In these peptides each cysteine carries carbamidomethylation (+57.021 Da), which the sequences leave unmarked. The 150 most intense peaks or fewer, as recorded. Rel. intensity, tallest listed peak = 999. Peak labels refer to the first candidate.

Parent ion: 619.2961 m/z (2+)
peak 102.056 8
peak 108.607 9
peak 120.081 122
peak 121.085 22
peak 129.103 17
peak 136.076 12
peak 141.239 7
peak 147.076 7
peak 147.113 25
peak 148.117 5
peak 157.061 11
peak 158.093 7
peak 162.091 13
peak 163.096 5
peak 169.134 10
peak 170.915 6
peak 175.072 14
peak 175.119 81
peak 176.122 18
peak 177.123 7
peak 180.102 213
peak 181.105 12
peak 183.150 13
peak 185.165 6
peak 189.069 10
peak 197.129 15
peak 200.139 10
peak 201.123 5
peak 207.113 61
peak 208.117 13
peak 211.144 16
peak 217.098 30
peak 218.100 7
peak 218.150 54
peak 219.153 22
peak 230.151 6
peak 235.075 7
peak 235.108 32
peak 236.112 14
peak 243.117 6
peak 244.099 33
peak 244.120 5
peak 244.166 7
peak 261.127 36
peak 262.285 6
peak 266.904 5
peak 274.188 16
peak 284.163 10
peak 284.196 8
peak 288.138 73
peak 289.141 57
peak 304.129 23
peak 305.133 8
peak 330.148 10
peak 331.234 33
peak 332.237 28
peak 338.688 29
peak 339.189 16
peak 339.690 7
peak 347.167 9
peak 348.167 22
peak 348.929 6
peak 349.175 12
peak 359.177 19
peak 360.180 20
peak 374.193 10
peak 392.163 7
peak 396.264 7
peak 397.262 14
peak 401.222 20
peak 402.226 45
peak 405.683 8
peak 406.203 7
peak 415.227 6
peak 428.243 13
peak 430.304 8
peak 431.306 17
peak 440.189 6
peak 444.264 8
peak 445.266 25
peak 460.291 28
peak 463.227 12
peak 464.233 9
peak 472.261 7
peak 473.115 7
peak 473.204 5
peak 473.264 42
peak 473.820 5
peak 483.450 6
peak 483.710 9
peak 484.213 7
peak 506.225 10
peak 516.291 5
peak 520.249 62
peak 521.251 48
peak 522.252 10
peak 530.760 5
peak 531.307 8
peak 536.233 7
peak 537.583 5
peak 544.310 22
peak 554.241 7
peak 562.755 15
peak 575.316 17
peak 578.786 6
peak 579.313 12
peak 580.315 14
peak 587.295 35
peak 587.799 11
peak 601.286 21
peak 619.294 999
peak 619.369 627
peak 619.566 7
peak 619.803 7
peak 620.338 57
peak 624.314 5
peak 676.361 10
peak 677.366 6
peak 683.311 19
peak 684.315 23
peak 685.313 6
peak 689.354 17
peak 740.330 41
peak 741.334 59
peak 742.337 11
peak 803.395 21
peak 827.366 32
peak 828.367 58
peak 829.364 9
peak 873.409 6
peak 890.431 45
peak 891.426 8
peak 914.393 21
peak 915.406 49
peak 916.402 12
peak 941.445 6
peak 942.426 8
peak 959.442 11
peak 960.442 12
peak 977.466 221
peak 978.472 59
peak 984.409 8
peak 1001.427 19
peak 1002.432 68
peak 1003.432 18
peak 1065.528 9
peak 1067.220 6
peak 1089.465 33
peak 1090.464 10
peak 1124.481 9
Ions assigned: y1+ +R (175.119), y2+ +V (274.188), y4+ +SV (460.291), y5+ +D (575.316), y6+ +N (689.354), y7+ +N (803.395), y8+ +S (890.431), y9+ +S (977.466), y10++ +M[+15.9949] (562.755), b2+ +LM[+15.9949] (261.127), y1-NH3+ (158.093), y8-NH3+ (873.409), y9-NH3+ (960.442), y10-NH3++ (554.241), b2-CH4SO+ (197.129), b2-H2O+ (243.117), b3-CH4SO+ (284.163), b3-H2O+ (330.148), parent-CH4SO++ (587.295), parent++ (619.294), y1+ 13C (176.122), parent-CH4SO++ 13C (587.799), y8+ 13C (891.426), y9+ 13C (978.472)
Top hit: LM[+15.9949]SSNNDSVVR (almost certain, 99%)
Mods: oxidation on M2
Chemical formula: C48H84N16O20S
Mass error: +0.6 ppm
Intensity explained: 36%
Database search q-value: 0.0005
Taxon: Marchantia polymorpha
Precursor neutral mass: 1236.578 Da
Order not shown by the fragments: S8-V9
Likely also present: FSSSSGYGGGSSR/2 at m/z 618.27, with b2+ (235.108), y4+ (406.203), y5+ (463.227), y6+ (520.249), y7+ (683.311), y8+ (740.330), y9+ (827.366), y10+ (914.393), y11+ (1001.427)

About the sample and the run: Sample species: Marchantia polymorpha. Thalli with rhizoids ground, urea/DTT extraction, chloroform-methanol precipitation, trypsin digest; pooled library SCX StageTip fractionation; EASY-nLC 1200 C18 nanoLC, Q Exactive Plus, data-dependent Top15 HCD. The sample: run type: fraction series; material: thallus with rhizoids; pooled conditions: Tak-1, Tak-2, Mpfer-1, Mpmri-1; extract: strong cation exchange fractionation; fraction: SCX fraction 5. The proteins were cleaved with trypsin. Acquisition details: instrument Q Exactive Plus, fragmentation HCD.